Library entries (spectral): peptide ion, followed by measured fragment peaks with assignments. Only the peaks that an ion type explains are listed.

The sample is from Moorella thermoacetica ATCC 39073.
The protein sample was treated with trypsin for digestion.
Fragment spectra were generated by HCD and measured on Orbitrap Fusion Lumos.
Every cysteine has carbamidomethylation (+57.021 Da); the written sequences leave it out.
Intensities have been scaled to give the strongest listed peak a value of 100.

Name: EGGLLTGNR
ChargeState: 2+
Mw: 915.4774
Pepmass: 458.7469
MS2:
158.09[5] y1-NH3
159.08[5] a2
169.06[14] b2-H2O
175.12[25] y1
187.07[3] b2
226.08[3] b3-H2O
228.13[22] int(GGL)
244.09[11] b3
271.66[3] y5-H2O++
272.14[4] y2-NH3
289.16[3] y2
339.17[11] b4-H2O
346.18[31] y3
357.17[3] b4
429.22[3] y4-H2O
430.20[8] y4-NH3
447.23[100] y4
542.31[9] y5-H2O
543.29[4] y5-NH3
553.30[3] b6-H2O
560.32[83] y5
673.40[7] y6
730.42[13] y7
787.44[9] y8
Chance of being right: 99%

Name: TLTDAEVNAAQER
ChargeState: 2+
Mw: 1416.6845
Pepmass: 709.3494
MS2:
158.09[2] y1-NH3
159.08[4] int(DA-CO)
175.12[13] y1
187.07[3] int(DA)
187.14[100] a2
189.09[2] int(TD-CO)
201.09[4] int(AE)
201.12[3] int(EV-CO)
215.14[39] b2
217.08[12] int(TD)
229.12[2] int(EV)
270.11[4] int(TDA-H2O)
288.12[11] int(TDA)
298.18[2] b3-H2O
300.16[3] int(AEV)
304.16[5] y2
316.11[3] int(DAE)
316.19[5] b3
336.16[3] y6-NH3++
413.21[2] b4-H2O
415.19[5] y3-NH3
417.16[10] int(TDAE)
432.22[10] y3
484.24[7] b5-H2O
503.26[18] y4
557.26[2] y5-NH3
574.29[18] y5
613.29[6] b6-H2O
631.30[3] b6
671.31[5] y6-NH3
688.34[61] y6
700.35[5] precursor-H2O++
787.41[65] y7
898.44[6] y8-H2O
899.43[3] y8-NH3
916.45[57] y8
970.46[2] y9-NH3
987.49[50] y9
1102.51[48] y10
1185.55[3] y11-H2O
1186.53[4] y11-NH3
1203.56[89] y11
Chance of being right: 99%